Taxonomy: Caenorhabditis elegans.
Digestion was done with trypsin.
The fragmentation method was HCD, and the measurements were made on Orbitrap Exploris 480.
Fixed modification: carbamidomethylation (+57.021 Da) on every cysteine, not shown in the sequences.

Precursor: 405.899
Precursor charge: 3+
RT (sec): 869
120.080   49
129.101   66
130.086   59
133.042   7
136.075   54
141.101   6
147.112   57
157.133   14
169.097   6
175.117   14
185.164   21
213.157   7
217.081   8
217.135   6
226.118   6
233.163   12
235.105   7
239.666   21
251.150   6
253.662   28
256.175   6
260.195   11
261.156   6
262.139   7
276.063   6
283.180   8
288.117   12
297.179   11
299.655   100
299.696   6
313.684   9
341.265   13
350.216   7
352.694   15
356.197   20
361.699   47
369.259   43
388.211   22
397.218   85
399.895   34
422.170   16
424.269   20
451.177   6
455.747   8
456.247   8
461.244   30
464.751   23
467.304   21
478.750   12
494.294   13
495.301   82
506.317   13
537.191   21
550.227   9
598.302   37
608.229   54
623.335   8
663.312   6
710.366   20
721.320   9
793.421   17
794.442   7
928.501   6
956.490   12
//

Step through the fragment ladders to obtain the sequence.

Taking the precursor at m/z 405.899 with its charge of 3+, we get a neutral mass of 1214.675 Da.

The y ladder begins at 19.018 (water plus a proton) and is read from the C-terminus:
y1 147.112: +128.094 = K
y2 260.195: +113.083 = L/I
y4 494.294: +234.099 = a gap consistent with A + Y, or F + S, or H + P
y5 623.335: +129.041 = E
y6 710.366: +87.031 = S
Last y -> MH+ (whole peptide): 505.32 = a gap, not read here

We read the b series from the N-terminus, starting from a proton (1.007):
b2 256.175: +255.168 = a gap consistent with R + V
b3 369.259: +113.084 = L/I
b4 506.317: +137.058 = H
b 793.421: +287.104 = a gap, not read here
b 956.490: +163.069 = Y
Last b -> MH+ - H2O (whole peptide): 241.18 = a gap consistent with K + L/I

Between the cleavages of b 793.421 and y 494.294, by the precursor mass: 71.03 = A

What the steps support is (255.168 Da)LHSEAYLK; they leave the rest open. Leu and Ile weigh the same, so both are written L.

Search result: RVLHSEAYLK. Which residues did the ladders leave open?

255.168: RV, 255.170 by calculation
Its calculated mass is 1214.677 Da, and the precursor gives 1214.675.

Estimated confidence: high
Interpreted peaks: 147.112 is y1 +K, 260.195 is y2 +L, 494.294 is y4 +AY, 623.335 is y5 +E, 710.366 is y6 +S, 256.175 is b2 +RV, 369.259 is b3 +L, 506.317 is b4 +H, 253.662 is b4++, 297.179 is b5++ +S, 361.699 is b6++ +E, 793.421 is b7 +A, 397.218 is b7++, 956.490 is b8 +Y, 478.750 is b8++, 129.101 is y1-H2O, 130.086 is y1-NH3, 120.080 is b2-NH3++, 352.694 is b6-H2O++, 388.211 is b7-H2O++, 341.265 is a3, 399.895 is precursor-H2O+++, 185.164 is internal VL-CO, 213.157 is internal VL, 217.081 is internal SE, 235.105 is internal AY, 251.150 is internal LH, 288.117 is internal SEA, 350.216 is internal VLH, 451.177 is internal SEAY, 136.075 is imm(Y)